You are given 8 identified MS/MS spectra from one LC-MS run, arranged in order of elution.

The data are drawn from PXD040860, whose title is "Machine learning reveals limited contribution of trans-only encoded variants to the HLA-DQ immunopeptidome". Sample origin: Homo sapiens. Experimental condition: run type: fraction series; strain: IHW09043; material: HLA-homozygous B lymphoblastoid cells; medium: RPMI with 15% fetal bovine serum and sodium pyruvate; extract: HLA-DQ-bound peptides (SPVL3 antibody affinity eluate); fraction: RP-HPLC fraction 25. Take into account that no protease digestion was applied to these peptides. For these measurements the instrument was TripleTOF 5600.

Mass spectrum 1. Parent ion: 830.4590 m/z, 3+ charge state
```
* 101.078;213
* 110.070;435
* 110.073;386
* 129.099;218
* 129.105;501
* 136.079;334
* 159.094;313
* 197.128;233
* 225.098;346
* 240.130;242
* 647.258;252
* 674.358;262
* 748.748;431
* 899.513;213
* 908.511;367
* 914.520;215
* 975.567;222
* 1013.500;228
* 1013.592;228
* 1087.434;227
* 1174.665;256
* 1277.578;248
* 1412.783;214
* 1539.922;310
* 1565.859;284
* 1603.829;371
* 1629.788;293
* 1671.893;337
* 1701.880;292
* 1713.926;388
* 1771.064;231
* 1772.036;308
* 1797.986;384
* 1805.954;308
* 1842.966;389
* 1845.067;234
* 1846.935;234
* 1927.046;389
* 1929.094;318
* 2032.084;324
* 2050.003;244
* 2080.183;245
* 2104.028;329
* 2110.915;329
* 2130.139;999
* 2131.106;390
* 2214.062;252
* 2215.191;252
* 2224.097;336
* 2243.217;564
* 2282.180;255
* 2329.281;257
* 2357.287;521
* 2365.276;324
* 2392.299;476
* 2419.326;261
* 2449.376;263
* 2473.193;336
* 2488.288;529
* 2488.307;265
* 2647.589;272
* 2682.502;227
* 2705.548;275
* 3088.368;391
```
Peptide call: VPSHAVVARTVGGKEDVIWELLN (confidence 90%)
PTMs: none; Calculated mass: 2488.3438 Da; Mass error: +4.6 ppm; Neutral mass: 2488.355 Da; Order not shown by the fragments: V1-P2, S3-G12, G13-D16, V17-I18, W19-E20
Marked peaks:
m/z 674.358: y5
m/z 197.128: b2
m/z 1174.665: b12
m/z 1603.829: b16
m/z 908.511: b18^2
m/z 2131.106: b20
m/z 2357.287: b22
m/z 899.513: b9-H2O
m/z 1797.986: b18-H2O
m/z 2329.281: a22
m/z 110.070: imm. H
m/z 159.094: imm. W

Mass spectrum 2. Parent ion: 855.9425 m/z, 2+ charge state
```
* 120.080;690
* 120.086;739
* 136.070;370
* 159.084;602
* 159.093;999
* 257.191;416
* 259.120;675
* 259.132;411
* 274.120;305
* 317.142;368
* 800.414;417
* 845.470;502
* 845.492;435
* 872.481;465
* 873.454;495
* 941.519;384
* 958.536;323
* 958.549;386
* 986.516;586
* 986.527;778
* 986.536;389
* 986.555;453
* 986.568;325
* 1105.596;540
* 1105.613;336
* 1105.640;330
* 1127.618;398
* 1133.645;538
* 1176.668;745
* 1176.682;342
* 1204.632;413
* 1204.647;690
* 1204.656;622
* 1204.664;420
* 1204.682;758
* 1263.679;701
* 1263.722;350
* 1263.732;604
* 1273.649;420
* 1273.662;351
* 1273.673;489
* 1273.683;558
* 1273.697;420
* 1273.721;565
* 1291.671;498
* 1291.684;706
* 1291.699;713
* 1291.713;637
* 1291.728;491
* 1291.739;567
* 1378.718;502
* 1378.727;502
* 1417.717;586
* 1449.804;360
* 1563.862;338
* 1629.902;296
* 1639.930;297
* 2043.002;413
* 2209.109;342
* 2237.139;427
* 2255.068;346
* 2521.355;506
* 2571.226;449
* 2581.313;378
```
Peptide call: GFQPSRSIIFASWSAG (confidence 90%)
PTMs: none; Calculated mass: 1709.8526 Da; Mass error: +10.5 ppm; Neutral mass: 1709.870 Da; Order not shown by the fragments: G1-Q3, P4-I8, F10-A11, W13-G16
Marked peaks:
m/z 1378.718: y13
m/z 873.454: b8
m/z 986.536: b9
m/z 1204.647: b11
m/z 1291.684: b12
m/z 1263.679: y12-H2O
m/z 1273.673: b12-H2O
m/z 845.470: a8
m/z 958.549: a9
m/z 1176.668: a11
m/z 120.080: imm. F
m/z 159.093: imm. W

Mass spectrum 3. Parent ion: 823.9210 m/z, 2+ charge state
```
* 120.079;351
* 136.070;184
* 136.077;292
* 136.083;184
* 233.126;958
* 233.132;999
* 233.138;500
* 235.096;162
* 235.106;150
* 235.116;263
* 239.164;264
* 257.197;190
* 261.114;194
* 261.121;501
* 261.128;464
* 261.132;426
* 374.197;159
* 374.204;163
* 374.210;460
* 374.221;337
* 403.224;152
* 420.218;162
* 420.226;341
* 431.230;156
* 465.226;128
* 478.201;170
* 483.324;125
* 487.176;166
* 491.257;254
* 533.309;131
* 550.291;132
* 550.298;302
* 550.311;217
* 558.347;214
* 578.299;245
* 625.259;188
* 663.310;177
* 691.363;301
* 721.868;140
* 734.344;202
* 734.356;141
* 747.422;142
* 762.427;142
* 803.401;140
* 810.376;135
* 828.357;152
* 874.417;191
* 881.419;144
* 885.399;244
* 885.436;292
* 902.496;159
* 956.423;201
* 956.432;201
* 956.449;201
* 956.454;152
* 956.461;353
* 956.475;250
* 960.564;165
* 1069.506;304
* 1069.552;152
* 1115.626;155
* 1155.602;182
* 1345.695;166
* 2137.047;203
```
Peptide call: GFPYLIAGKYAQDFG (confidence 99%)
PTMs: none; Calculated mass: 1645.8140 Da; Mass error: +8.1 ppm; Neutral mass: 1645.827 Da; Order not shown by the fragments: G1-F2, K9-G15
Marked peaks:
m/z 828.357: y7
m/z 885.399: y8
m/z 956.449: y9
m/z 1069.552: y10
m/z 1345.695: y12
m/z 721.868: y13^2
m/z 465.226: b4
m/z 578.299: b5
m/z 691.363: b6
m/z 762.427: b7
m/z 810.376: y7-H2O
m/z 550.298: a5
m/z 120.079: imm. F
m/z 136.077: imm. Y

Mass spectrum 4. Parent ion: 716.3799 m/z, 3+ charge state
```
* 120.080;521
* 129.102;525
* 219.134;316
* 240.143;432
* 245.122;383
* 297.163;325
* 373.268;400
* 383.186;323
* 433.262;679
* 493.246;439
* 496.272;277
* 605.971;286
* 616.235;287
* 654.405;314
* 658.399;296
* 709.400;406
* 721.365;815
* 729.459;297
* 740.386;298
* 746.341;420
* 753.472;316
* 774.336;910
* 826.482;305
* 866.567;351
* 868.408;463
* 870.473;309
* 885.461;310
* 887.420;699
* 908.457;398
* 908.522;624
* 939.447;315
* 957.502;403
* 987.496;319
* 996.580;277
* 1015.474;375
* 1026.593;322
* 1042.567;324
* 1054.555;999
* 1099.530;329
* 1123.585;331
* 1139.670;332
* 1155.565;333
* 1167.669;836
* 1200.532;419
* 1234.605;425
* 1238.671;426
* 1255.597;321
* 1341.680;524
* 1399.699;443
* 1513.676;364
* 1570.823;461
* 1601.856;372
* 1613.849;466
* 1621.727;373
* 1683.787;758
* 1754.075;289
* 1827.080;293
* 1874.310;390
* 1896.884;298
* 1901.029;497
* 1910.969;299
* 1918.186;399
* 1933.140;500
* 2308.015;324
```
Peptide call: FPPSSEELQANKATLVCLIS (confidence 90%)
PTMs: none; Calculated mass: 2146.0980 Da; Mass error: +9.2 ppm; Neutral mass: 2146.118 Da; Order not shown by the fragments: F1-P2, P3-E7, A10-N11, K12-A13, T14-L15, V16-C17, I19-S20
Marked peaks:
m/z 219.134: y2
m/z 245.122: b2
m/z 774.336: b7
m/z 887.420: b8
m/z 1015.474: b9
m/z 1200.532: b11
m/z 1399.699: b13
m/z 1613.849: b15
m/z 908.457: b17^2
m/z 1910.969: b18-H2O
m/z 746.341: a7
m/z 987.496: a9
m/z 120.080: imm. F

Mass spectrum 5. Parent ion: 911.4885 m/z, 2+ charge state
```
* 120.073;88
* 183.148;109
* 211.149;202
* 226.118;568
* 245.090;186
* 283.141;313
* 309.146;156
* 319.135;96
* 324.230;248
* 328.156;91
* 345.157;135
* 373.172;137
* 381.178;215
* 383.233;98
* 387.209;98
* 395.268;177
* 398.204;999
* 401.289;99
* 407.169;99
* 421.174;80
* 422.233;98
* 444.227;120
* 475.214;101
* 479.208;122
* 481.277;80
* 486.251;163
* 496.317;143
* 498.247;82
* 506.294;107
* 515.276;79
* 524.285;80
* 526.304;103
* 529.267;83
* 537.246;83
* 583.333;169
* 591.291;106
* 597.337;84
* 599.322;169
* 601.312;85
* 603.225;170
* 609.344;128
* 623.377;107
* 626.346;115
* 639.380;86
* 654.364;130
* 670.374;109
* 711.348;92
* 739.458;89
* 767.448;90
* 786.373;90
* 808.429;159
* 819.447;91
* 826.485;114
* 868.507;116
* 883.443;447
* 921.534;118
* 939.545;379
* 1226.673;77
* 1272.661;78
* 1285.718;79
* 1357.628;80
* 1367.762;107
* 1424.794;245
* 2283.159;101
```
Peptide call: ATPLLMQALPM[+15.9949]GALPQGP (confidence 90%)
PTMs: oxidation on M11; Calculated mass: 1820.9529 Da; Mass error: +5.3 ppm; Neutral mass: 1820.962 Da; Order not shown by the fragments: A1-L4, M6-L9, P10-L14, P15-P18
Marked peaks:
m/z 398.204: y4
m/z 883.443: y9
m/z 383.233: b4
m/z 496.317: b5
m/z 939.545: b9
m/z 1424.794: b14
m/z 283.141: y3-H2O
m/z 381.178: y4-NH3
m/z 819.447: y9-CH4SO
m/z 609.344: b6-H2O
m/z 921.534: b9-H2O
m/z 324.230: PLL internal
m/z 444.227: LMQA internal
m/z 583.333: PLLMQ internal
m/z 654.364: PLLMQA internal

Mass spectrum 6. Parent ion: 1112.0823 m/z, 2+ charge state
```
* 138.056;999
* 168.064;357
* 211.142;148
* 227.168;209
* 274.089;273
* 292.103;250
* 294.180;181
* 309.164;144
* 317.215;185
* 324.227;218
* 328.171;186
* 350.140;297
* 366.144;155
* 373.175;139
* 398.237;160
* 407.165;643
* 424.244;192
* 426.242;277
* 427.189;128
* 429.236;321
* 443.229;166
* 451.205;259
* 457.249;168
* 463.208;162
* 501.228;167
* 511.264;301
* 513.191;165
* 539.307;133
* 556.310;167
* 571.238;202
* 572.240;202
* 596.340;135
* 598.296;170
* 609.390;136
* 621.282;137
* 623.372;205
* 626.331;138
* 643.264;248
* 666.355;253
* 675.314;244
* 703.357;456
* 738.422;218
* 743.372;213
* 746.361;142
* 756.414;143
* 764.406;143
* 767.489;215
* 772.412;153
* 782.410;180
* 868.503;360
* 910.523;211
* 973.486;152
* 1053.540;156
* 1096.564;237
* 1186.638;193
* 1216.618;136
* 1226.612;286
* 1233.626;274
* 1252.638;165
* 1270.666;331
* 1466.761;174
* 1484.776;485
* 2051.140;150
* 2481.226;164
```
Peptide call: LISDFYPGAVTVAWKADSSPV (confidence 90%)
PTMs: none; Calculated mass: 2222.1259 Da; Mass error: +10.8 ppm; Neutral mass: 2222.150 Da; Order not shown by the fragments: S3-D4, F5-Y6, P7-W14, K15-P20
Marked peaks:
m/z 703.357: y7
m/z 1484.776: y15
m/z 227.168: b2
m/z 429.236: b4
m/z 1053.540: b20^2
m/z 1466.761: y15-H2O

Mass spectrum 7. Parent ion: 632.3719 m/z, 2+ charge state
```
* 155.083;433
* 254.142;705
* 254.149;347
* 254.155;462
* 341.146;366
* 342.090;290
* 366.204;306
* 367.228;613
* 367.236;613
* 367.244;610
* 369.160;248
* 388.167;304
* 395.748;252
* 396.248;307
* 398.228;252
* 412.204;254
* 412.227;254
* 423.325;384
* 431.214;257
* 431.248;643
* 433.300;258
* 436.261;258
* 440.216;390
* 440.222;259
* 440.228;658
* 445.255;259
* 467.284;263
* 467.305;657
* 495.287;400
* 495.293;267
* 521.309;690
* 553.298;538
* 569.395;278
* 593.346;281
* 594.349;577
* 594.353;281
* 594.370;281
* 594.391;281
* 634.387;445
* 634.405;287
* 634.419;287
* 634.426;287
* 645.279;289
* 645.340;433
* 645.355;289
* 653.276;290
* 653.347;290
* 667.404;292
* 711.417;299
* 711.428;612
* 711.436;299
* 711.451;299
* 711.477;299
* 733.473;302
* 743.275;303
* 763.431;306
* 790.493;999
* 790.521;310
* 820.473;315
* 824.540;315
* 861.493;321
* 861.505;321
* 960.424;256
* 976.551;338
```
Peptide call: DAPGVIPGIVGAVV (confidence 90%)
PTMs: none; Calculated mass: 1262.7234 Da; Mass error: +4.6 ppm; Neutral mass: 1262.729 Da; Order not shown by the fragments: D1-G4, P7-I9, V10-G11, A12-V14
Marked peaks:
m/z 711.436: y8
m/z 824.540: y9
m/z 341.146: b4
m/z 440.216: b5
m/z 553.298: b6
m/z 820.473: b9
m/z 976.551: b11
m/z 412.227: a5

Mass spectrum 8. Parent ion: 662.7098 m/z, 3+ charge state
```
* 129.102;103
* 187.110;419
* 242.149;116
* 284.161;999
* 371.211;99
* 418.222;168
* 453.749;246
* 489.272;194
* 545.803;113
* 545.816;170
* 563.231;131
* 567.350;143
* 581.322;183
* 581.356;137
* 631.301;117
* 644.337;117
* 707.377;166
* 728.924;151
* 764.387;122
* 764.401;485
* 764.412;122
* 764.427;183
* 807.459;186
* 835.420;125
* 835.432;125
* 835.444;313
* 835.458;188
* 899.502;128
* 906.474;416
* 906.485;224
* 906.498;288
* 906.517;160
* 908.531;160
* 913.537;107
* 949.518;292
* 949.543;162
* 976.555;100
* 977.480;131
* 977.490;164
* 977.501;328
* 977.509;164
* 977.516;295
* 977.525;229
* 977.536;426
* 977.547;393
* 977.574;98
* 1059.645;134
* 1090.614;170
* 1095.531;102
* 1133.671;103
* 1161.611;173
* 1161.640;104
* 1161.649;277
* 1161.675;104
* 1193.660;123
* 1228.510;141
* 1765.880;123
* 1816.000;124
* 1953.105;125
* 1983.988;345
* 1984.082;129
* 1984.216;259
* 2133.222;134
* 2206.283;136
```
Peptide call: [-17.0265]-QPLRSAAGAAALALTVDLPPA (confidence 90%)
PTMs: cyclisation to pyroglutamate on the N-terminus; Calculated mass: 1985.0946 Da; Mass error: +6.5 ppm; Neutral mass: 1985.108 Da; Order not shown by the fragments: Q1-A7, L14-L18, P20-A21
Marked peaks:
m/z 187.110: y2
m/z 284.161: y3
m/z 707.377: b7
m/z 764.401: b8
m/z 835.444: b9
m/z 418.222: b9^2
m/z 906.474: b10
m/z 453.749: b10^2
m/z 977.516: b11
m/z 489.272: b11^2
m/z 1090.614: b12
m/z 545.803: b12^2
m/z 1161.640: b13
m/z 581.322: b13^2
m/z 807.459: y8-H2O
m/z 1133.671: y12-H2O
m/z 728.924: b16-H2O^2
m/z 949.518: a11